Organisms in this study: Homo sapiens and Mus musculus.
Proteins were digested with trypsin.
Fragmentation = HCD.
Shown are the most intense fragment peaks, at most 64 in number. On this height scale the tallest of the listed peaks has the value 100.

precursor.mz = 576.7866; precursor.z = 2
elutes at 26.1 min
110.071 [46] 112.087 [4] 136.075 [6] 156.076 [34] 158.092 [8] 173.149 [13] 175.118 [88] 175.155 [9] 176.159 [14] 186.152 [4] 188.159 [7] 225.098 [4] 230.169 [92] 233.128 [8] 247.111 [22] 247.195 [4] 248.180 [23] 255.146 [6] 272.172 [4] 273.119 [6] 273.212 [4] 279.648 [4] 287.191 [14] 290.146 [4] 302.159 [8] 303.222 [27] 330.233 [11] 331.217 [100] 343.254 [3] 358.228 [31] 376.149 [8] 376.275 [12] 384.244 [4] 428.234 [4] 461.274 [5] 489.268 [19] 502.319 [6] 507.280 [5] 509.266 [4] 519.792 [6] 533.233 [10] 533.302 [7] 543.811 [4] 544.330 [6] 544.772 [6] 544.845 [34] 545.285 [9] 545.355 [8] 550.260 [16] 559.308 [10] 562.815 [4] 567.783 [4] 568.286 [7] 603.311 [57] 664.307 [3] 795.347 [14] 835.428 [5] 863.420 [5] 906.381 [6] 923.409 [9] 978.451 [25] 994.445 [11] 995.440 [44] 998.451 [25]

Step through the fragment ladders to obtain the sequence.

The 2+ precursor ion, m/z 576.7866, has neutral mass 1151.559 Da.

Series: y; read from: C-terminus; start: water plus a proton (19.018):
y1 175.118: +156.100 = R
y2 290.146: +115.028 = D
y4 550.260: +260.114 = a gap (could be L/I + M(+15.99), or P + Y, in either order)
y5 664.307: +114.047 = N
y6 795.347: +131.040 = M
Spacing between the final y ion and MH+: 357.22 = Q with the terminal +229.16

b ions, from the N-terminus, starting at a proton (1.007):
b1 358.228: +357.221 = Q with the terminal +229.16
b2 489.268: +131.040 = M
b3 603.311: +114.043 = N
b5 863.420: +260.109 = a gap (could be L/I + M(+15.99), or P + Y, in either order)
b6 978.451: +115.031 = D
Final b -> MH+ less water: 156.10 = R

These singly charged ions give only part of the sequence: (tmt)-QMN[260.109]DR.

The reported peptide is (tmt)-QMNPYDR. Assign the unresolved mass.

- PY: calculated 260.116, observed 260.109
Peptide mass: 1151.560 Da (calculated).

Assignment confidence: 0.95
Fragment annotation: 112.087 (immonium R-17) | 136.075 (immonium Y) | 158.092 (y1-17) | 175.118 (y1) | 230.169 (tag ion) | 273.119 (y2-17) | 290.146 (y2) | 330.233 (a1) | 358.228 (b1) | 376.149 (internal-PYD) | 461.274 (a2) | 489.268 (b2) | 533.233 (y4-17) | 550.260 (y4) | 567.783 (precursor-18^2) | 603.311 (b3) | 664.307 (y5) | 795.347 (y6) | 835.428 (a5) | 863.420 (b5) | 978.451 (b6)